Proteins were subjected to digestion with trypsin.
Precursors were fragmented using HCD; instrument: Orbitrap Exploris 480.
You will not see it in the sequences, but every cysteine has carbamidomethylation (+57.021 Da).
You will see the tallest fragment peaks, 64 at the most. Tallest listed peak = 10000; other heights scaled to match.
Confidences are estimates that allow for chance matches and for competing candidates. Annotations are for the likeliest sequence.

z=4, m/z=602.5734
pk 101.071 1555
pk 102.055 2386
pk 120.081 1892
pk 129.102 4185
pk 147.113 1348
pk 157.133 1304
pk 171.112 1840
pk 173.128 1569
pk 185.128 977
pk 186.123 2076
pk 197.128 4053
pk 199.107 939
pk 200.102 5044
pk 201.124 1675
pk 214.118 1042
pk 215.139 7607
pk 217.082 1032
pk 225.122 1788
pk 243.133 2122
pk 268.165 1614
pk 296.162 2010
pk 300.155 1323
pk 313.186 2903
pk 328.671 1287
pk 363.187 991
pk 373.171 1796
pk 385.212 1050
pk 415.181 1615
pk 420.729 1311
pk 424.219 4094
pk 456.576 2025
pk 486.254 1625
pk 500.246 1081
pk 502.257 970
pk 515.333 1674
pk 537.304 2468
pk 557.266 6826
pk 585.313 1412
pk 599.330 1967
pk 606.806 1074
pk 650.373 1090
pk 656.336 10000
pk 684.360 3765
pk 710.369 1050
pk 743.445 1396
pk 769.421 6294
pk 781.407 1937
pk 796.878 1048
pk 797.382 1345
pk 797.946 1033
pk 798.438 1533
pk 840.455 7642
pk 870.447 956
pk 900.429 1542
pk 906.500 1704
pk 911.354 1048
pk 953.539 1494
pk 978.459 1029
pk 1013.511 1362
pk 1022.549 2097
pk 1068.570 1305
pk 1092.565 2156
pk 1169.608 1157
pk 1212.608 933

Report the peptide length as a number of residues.
22 amino acid residues.

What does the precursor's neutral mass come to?
Using (m/z − 1.00728) × 4, the mass is 2406.264 Da.

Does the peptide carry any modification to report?
Nope.

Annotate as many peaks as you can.
147.11 [y1 +K] | 363.19 [y3 +TD] | 500.25 [y4 +H] | 557.27 [y5 +G] | 656.34 [y6 +V] | 328.67 [y6++] | 769.42 [y7 +I] | 385.21 [y7++] | 840.46 [y8 +A] | 420.73 [y8++] | 953.54 [y9 +I] | 1068.57 [y10 +D] | 1169.61 [y11 +T] | 585.31 [y11++] | 424.22 [y12+++ +T] | 684.36 [y13++ +P] | 456.58 [y13+++] | 870.45 [y16++ +KED] | 243.13 [b2 +EL] | 129.10 [y1-H2O] | 797.38 [y15-H2O++] | 225.12 [b2-H2O] | 296.16 [b3-H2O] | 537.30 [b5-H2O] | 1022.55 [b9-H2O] | 102.06 [a1] | 215.14 [a2] | 157.13 [int LA-CO] | 171.11 [int PT-CO] | 185.13 [int LA] | 199.11 [int PT] | 200.10 [int AQ] | 217.08 [int TD] | 300.16 [int PTT] | 313.19 [int LAQ] | 373.17 [int KED] | 415.18 [int DPTT] | 486.25 [int LKED] | 101.07 [immonium Q]

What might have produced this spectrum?
#1 ELAQILKEDPTTDIAIVGHTDK, probability 99%

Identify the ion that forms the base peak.
For m/z 656.336, the assignment is y6: the last 6 residues (VGHTDK), charge 1+.

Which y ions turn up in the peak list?
y1, y3, y4, y5, y6, y7, y8, y9, y10, y11, y12, y13 and y16.

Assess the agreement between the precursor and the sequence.
The calculated m/z comes out at 602.5733, for an error of +0.1 ppm.